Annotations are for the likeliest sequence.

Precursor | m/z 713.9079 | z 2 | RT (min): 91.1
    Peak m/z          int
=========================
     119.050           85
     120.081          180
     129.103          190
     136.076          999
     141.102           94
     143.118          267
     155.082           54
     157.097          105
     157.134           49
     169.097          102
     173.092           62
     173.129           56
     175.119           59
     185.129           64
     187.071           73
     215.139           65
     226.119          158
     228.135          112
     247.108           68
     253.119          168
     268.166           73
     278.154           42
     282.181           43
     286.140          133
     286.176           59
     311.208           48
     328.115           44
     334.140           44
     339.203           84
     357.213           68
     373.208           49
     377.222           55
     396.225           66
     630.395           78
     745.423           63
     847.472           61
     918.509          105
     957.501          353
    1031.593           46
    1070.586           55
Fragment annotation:
* 157.134 = a2
* 175.119 = y1
* 185.129 = b2
* 268.166 = b3-H2O
* 282.181 = ALP internal
* 286.176 = b3
* 328.115 = PDD internal
* 339.203 = b4-H2O
* 357.213 = b4
* 630.395 = y5
* 745.423 = y6
* 957.501 = y8
* 1070.586 = y9
Best candidate: IATALPDDIITQR (0.90)
Modified residues: none | Elemental formula: C62H107N17O21 | Theoretical neutral mass: 1425.7827 Da | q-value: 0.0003 | Source protein: DnaJ homolog subfamily C member 1 (Dnajc1, Q61712)

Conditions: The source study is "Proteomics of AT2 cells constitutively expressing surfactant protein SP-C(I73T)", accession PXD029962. Sample species: Mus musculus. Conditions of this sample: strain: C57BL/6J; material: isolated lung alveolar type 2 cells; genotype: Sftpc I73T knock-in (I73T/CreERT). For digestion, trypsin was used. Measured on Q Exactive HF (HCD).